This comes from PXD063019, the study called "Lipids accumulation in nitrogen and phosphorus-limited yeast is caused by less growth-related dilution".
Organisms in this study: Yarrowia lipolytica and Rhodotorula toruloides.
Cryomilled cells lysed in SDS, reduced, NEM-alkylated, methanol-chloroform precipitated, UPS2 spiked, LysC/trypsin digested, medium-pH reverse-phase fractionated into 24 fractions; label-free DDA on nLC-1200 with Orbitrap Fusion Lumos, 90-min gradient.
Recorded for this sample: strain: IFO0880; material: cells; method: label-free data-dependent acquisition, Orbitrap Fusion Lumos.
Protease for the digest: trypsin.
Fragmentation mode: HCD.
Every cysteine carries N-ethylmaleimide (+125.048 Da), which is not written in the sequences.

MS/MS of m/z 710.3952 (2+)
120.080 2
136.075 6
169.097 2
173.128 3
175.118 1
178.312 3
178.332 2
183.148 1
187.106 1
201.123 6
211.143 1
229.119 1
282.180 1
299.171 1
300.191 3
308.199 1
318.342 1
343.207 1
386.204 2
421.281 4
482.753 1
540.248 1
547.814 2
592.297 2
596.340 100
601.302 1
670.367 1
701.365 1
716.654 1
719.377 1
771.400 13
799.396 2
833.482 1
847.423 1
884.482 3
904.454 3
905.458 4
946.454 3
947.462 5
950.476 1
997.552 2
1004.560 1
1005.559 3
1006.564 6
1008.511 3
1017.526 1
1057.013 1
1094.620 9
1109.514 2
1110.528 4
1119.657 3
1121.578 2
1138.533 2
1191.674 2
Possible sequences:
* DIPPLLPEIQER	0.99
Mods: none; Precursor mass error: -0.8 ppm; Matched intensity: 62%; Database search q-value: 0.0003; Neutral mass: 1418.776 Da
Interpreted peaks:
  596.340 y10²⁺
  771.400 y6
  1094.620 y9
  201.123 a2
  421.281 int. IPPL
  884.482 y7
  547.814 y9²⁺
  1191.674 y10
  386.204 y6²⁺
  211.143 int. IP
  308.199 int. IPP
  175.118 y1
  229.119 b2
  183.148 int. IP-CO